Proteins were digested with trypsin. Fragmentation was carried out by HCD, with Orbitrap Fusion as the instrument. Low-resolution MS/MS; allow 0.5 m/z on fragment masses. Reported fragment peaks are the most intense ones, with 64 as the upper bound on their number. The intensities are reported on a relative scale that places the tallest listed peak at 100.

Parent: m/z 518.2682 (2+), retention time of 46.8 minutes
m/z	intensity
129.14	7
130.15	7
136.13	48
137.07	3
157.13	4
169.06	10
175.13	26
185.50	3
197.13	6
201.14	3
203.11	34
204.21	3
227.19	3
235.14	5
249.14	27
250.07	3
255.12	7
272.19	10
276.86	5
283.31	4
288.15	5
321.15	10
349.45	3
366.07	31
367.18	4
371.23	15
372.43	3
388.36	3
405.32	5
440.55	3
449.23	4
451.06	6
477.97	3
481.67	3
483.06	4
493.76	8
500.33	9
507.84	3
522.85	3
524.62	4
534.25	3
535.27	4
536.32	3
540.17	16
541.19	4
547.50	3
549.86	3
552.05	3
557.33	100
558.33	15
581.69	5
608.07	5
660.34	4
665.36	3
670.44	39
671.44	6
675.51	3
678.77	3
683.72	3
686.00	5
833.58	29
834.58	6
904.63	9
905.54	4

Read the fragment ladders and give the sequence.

For precursor m/z 518.2682 and charge 2+: neutral mass 1034.522 Da.

y series (read from the C-terminus; start 19.018, water plus a proton):
y2 272.19: +253.17 = maybe P + R; order not shown
y3 371.23: +99.04 = V
y4 500.33: +129.10 = E
y5 557.33: +57.00 = G
y6 670.44: +113.11 = L/I
y7 833.58: +163.14 = Y
y8 904.63: +71.05 = A
Gap between the last y ion and the whole peptide (MH+): 130.90 = M

The b ladder begins at 1.007 (a proton) and is read from the N-terminus:
b2 203.11: +202.10 = maybe A + M, or D + S, or T + T; order not shown
b3 366.07: +162.96 = Y
b5 536.32: +170.25 = maybe A + V, or G + L/I; order not shown
b6 665.36: +129.04 = E
Delta mass, final b ion to full peptide (MH+ minus water): 352.16 = a gap that this step does not resolve

So far the sequence reads MAYLGEV<253.17>, with masses in place of the unread parts. L stands for leucine or isoleucine, which have the same mass.

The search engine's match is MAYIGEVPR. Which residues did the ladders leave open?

- PR: calculated 253.154, observed 253.17
The whole peptide comes to 1034.522 Da, against 1034.522 measured.

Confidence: very strong
Fragment matches: y2+ 272.19 | y3+ 371.23 | y4+ 500.33 | y5+ 557.33 | y6+ 670.44 | y7+ 833.58 | y8+ 904.63 | b2+ 203.11 | b3+ 366.07 | b5+ 536.32 | b6+ 665.36 | y1-H2O+ 157.13 | y1+ or a2+ 175.13 | Imm-Y 136.13 | b3+ M+1 367.18 | y5+ M+1 558.33 | y6+ M+1 671.44 | y7+ M+1 834.58 | y8+ M+1 905.54